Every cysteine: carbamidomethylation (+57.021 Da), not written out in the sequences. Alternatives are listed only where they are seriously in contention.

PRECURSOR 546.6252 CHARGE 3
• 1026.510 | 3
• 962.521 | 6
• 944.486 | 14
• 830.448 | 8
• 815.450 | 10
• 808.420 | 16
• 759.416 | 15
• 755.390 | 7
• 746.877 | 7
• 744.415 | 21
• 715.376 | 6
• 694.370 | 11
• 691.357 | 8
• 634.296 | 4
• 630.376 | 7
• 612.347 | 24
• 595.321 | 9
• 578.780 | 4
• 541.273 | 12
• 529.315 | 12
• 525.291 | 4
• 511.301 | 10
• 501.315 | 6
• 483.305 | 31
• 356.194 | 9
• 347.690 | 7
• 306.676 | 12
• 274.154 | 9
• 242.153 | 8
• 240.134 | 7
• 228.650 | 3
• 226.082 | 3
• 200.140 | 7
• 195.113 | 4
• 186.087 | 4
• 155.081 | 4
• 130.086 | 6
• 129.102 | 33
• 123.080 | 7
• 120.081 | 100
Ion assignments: 274.154 -> y4(2+), 694.370 -> y5 +F, 347.690 -> y5(2+), 808.420 -> y6 +N, 1026.510 -> y8 +FA, 691.357 -> y11(2+) +NIQ, 755.390 -> y12(2+) +Q, 612.347 -> b5, 306.676 -> b5(2+), 759.416 -> b6 +F, 830.448 -> b7 +A, 944.486 -> b8 +N, 129.102 -> y1-H2O, 130.086 -> y1-NH3, 483.305 -> y4-CH4SO, 630.376 -> y5-CH4SO, 744.415 -> y6-CH4SO, 815.450 -> y7-CH4SO, 962.521 -> y8-CH4SO, 746.877 -> y12-NH3(2+), 240.134 -> b2-NH3, 120.081 -> b2-H2O(2+), 595.321 -> b5-NH3, 525.291 -> precursor-CH4SO(3+), 186.087 -> internal AN, 356.194 -> internal QNI
Best hit: KQNIQFANFPM[Oxidation]RK
Match probability: 0.99
Formula: C73H116N22O19S; Share of listed intensity explained: 81%; Bonds covered: 7 of 12

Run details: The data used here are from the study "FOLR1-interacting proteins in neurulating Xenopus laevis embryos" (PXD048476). Source species: Xenopus laevis. The study asks how folate receptor 1 (FOLR1) acts during neural tube formation beyond its role in folate transport. FOLR1 was immunoprecipitated from lysates of neurulating Xenopus laevis embryos, and the co-precipitated proteins were identified by LC-MS/MS. Control immunoprecipitations used anti-GFP antibody or normal rabbit IgG. Protease: trypsin. Note that the instrument was Q Exactive.